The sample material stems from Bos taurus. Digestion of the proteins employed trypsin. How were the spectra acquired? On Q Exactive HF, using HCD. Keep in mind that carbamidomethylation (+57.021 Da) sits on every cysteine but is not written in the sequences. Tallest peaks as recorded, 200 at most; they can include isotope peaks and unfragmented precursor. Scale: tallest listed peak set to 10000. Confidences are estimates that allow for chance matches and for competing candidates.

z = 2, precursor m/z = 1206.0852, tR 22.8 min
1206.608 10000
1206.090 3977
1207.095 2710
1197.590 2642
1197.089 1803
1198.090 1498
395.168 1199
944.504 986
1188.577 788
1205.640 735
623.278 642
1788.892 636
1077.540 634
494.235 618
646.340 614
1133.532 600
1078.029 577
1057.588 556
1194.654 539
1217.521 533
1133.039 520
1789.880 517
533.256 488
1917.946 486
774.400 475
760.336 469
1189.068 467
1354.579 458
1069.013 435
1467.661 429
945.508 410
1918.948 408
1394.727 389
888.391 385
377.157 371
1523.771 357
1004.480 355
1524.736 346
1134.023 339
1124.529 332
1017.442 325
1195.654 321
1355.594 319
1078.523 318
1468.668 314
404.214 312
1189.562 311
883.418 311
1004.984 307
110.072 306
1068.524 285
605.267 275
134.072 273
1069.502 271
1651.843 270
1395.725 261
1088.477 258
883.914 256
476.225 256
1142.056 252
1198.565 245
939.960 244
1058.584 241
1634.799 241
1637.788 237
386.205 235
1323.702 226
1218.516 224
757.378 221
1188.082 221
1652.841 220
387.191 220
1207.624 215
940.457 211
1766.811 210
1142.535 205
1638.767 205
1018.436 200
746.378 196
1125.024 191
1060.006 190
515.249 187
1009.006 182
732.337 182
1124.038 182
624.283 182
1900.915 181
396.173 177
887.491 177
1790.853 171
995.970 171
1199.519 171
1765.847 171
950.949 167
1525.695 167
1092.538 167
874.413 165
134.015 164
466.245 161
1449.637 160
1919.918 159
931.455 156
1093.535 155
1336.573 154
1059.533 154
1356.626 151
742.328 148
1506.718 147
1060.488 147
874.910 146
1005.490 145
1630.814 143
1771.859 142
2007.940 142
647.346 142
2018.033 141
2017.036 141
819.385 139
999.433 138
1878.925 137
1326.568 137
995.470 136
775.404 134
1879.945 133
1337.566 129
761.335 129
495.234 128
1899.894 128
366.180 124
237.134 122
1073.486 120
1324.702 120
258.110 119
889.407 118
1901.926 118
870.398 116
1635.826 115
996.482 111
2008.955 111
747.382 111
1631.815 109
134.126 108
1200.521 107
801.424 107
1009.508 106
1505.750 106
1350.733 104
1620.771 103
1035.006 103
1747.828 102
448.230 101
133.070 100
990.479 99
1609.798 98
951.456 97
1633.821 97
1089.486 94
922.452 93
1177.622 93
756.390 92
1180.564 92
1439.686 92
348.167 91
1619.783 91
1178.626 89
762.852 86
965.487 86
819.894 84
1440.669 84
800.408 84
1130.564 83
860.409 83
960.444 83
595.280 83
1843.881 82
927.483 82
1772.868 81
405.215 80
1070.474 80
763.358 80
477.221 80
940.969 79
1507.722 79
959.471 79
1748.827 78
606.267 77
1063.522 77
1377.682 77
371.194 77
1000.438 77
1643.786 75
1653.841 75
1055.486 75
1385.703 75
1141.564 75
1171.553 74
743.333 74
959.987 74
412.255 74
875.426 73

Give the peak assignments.
y3 at 404.214 | y4 at 533.256 | y5 at 646.340 | y6 at 774.400 | y7 at 887.491 | y8 at 944.504 | y9 at 1057.588 | y10 at 1194.654 | y11 at 1323.702 | y12 at 1394.727 | y13 at 1523.771 | y14 at 1651.843 | y15 at 1788.892 | y16 at 1917.946 | y16^2 at 959.471 | y17^2 at 1009.006 | y18^2 at 1077.540 | y19^2 at 1141.564 | b2 at 258.110 | b3 at 395.168 | b4 at 494.235 | b5 at 623.278 | b6 at 760.336 | b7 at 888.391 | b8 at 1017.442 | b9 at 1088.477 | b10 at 1217.521 | b11 at 1354.579 | b12 at 1467.661 | b13^2 at 762.852 | b14 at 1637.788 | b14^2 at 819.385 | b15 at 1765.847 | b15^2 at 883.418 | b16 at 1878.925 | b16^2 at 939.960 | b17 at 2007.940 | b17^2 at 1004.480 | b18^2 at 1068.524 | b19^2 at 1133.039 | y3-H2O at 386.205 | y3-NH3 at 387.191 | y4-H2O at 515.249 | y6-H2O at 756.390 | y6-NH3 at 757.378 | y8-NH3 at 927.483 | y10-NH3 at 1177.622 | y12-NH3 at 1377.682 | y13-H2O at 1505.750 | y14-H2O at 1633.821 | y14-NH3 at 1634.799 | y15-NH3 at 1771.859 | y16-H2O at 1899.894 | y16-NH3 at 1900.915 | y16-NH3^2 at 950.949 | y18-NH3^2 at 1069.013 | b3-H2O at 377.157 | b4-H2O at 476.225 | b5-H2O at 605.267 | b6-H2O at 742.328 | b7-H2O at 870.398 | b8-H2O at 999.433 | b9-H2O at 1070.474 | b10-H2O at 1199.519 | b11-H2O at 1336.573 | b12-H2O at 1449.637 | b14-H2O at 1619.783 | b15-H2O at 1747.828 | b15-H2O^2 at 874.413 | b16-NH3^2 at 931.455 | b17-H2O^2 at 995.470 | b18-NH3^2 at 1060.006 | b19-H2O^2 at 1124.038 | b19-NH3^2 at 1124.529 | a4 at 466.245 | a5 at 595.280 | a9 at 1060.488 | p-H2O^2 at 1197.089 | p^2 at 1206.090 | internal HV at 237.134 | internal HVE-H2O at 348.167 | internal HVE at 366.180 | internal QLE at 371.194 | internal LGLQ at 412.255 | H immonium at 110.072 | b3 M+1 at 396.173 | y3 M+1 at 405.215 | b4 M+1 at 495.234 | b5-H2O M+1 at 606.267 | b5 M+1 at 624.283 | y5 M+1 at 647.346 | b6-H2O M+1 at 743.333 | b6 M+1 at 761.335 | b13^2 M+1 at 763.358 | y6 M+1 at 775.404 | b14^2 M+1 at 819.894 | b15-H2O^2 M+1 at 874.910 | b15^2 M+1 at 883.914 | b16^2 M+1 at 940.457 | y8 M+1 at 945.508 | y16-NH3^2 M+1 at 951.456 | b17-H2O^2 M+1 at 995.970 | b8-H2O M+1 at 1000.438 | b17^2 M+1 at 1004.984 | b17^2 M+2 at 1005.490 | y17^2 M+1 at 1009.508 | y9 M+1 at 1058.584 | b9 M+1 at 1089.486 | b19-NH3^2 M+1 at 1125.024 | b19^2 M+1 at 1133.532 | y10-NH3 M+1 at 1178.626 | y10 M+1 at 1195.654 | p-H2O^2 M+1 at 1197.590 | p-H2O^2 M+2 at 1198.090 | b10-H2O M+1 at 1200.521 | b10 M+1 at 1218.516 | y11 M+1 at 1324.702 | b11-H2O M+1 at 1337.566 | b11 M+1 at 1355.594 | y12 M+1 at 1395.725 | b12 M+1 at 1468.668 | y14 M+1 at 1652.841 | y14 M+2 at 1653.841 | b15-H2O M+1 at 1748.827 | y15-NH3 M+1 at 1772.868 | y16-NH3 M+1 at 1901.926 | y16 M+1 at 1918.948 | b17 M+1 at 2008.955

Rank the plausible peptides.
EQHVEHQEAEHLGLQLEQEK (confidence 99%)

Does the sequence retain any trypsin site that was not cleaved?
No.

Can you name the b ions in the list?
b2, b3, b4, b5, b6, b7, b8, b9, b10, b11, b12, b13, b14, b15, b16, b17, b18 and b19.

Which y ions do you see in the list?
y3, y4, y5, y6, y7, y8, y9, y10, y11, y12, y13, y14, y15, y16, y17, y18 and y19.

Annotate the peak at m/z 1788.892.
The ion y15 gives the peak at m/z 1788.892; it corresponds to the last 15 residues (HQEAEHLGLQLEQEK), charge 1+.